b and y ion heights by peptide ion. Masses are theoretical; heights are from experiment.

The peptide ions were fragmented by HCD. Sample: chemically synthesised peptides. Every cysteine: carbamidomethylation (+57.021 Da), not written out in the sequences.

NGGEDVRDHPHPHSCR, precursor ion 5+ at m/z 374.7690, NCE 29
172.072 2 b2
175.119 11 y1
211.594 8 y3^2+
280.124 39 y4^2+
297.473 61 y7^3+
328.650 94 y5^2+
335.150 12 y2
343.159 4 y8^3+
397.180 19 y6^2+
422.182 84 y3
422.183 84 b8^2+
433.535 3 y10^3+
445.706 20 y7^2+
466.558 8 y11^3+
504.901 18 y12^3+
514.236 3 y8^2+
559.241 36 y4
656.293 100 y5
656.295 100 b12^2+

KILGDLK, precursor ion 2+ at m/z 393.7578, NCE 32
147.113 56 y1
242.186 20 b2
260.197 100 y2
355.270 3 b3
375.224 7 y3
412.292 1 b4
432.245 25 y4
527.319 19 b5
545.329 74 y5
640.403 3 b6
658.413 40 y6

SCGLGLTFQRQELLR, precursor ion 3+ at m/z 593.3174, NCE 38
175.119 35 y1
248.070 19 b2
288.203 4 y2
305.091 21 b3
401.287 11 y3
407.748 2 y6^2+
418.175 1 b4
471.778 2 y7^2+
475.197 1 b5
530.330 3 y4
545.312 7 y8^2+
595.836 17 y9^2+
652.378 11 y10^2+
658.388 7 y5
680.888 76 y11^2+
689.329 1 b7
689.333 1 b12^2+
737.430 22 y12^2+
765.941 100 y13^2+
802.417 1 b14^2+
814.489 1 y6
845.956 3 y14^2+
942.548 1 y7
1089.616 1 y8
1190.664 1 y9

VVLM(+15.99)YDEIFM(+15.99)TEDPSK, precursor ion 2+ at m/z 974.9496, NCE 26
147.113 4 y1
199.144 54 b2
234.145 6 y2
312.228 37 b3
331.198 76 y3
446.225 33 y4
459.264 39 b4
575.267 15 y5
622.327 18 b5
676.315 34 y6
737.354 16 b6
745.821 2 y12^2+
819.339 28 y13^2+
823.350 38 y7
866.396 23 b7
875.881 81 y14^2+
925.415 2 y15^2+
970.419 100 y8
979.480 23 b8
1083.503 34 y9
1126.549 9 b9
1212.545 31 y10
1273.584 6 b10
1327.572 55 y11
1490.635 64 y12
1503.675 2 b12
1637.671 17 y13
1750.755 5 y14

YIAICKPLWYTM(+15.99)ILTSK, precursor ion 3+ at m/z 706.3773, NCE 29
147.113 12 y1
277.155 40 b2
335.193 10 y3
348.192 15 b3
448.277 7 y4
684.865 10 y11^2+
708.396 5 y6
748.913 9 y12^2+
749.401 6 b6
809.444 14 y7
828.928 27 y13^2+
885.470 16 y14^2+
920.989 100 y15^2+
972.507 16 y8
977.531 8 y16^2+
1158.586 7 y9
1368.723 50 y11